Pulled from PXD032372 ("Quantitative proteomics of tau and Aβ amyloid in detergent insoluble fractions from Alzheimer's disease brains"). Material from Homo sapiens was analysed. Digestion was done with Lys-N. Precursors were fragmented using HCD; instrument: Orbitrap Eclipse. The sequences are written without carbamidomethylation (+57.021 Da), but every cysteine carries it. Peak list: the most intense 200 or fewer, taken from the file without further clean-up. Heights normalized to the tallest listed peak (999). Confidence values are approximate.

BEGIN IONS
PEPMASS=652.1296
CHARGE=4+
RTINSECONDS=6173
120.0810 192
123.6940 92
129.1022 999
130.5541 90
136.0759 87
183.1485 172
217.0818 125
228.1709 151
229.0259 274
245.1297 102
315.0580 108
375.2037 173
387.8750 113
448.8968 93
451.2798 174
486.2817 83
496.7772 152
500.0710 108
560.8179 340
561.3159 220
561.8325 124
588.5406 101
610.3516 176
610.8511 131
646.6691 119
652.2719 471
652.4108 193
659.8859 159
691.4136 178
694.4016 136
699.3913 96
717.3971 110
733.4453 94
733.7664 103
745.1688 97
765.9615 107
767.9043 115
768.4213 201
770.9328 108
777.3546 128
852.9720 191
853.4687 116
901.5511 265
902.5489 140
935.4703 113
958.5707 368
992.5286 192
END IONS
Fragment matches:
691.41 → y6
901.55 → y8 +PI
451.28 → y8^2+
958.57 → y9 +G
228.17 → b2 +KV
560.82 → b10^2+
610.35 → b11^2+ +V
659.89 → b12^2+ +V
852.97 → b16^2+
694.40 → b13-18^2+
375.20 → VQF internal
120.08 → immonium F
561.32 → b10^2+ 13C
610.85 → b11^2+ 13C
853.47 → b16^2+ 13C
902.55 → y8 13C
Call: KVPFIHVGNQVVSELGPIVQFVKA (prob. 0.90)
Modified residues: none
Chemical formula: C123H197N31O31
Error: +3.9 ppm
Bonds covered: 7 of 23
Order not fixed by the main ion series: K1-V2, P3-Q10, S13-L15, P17-I18, V19-A24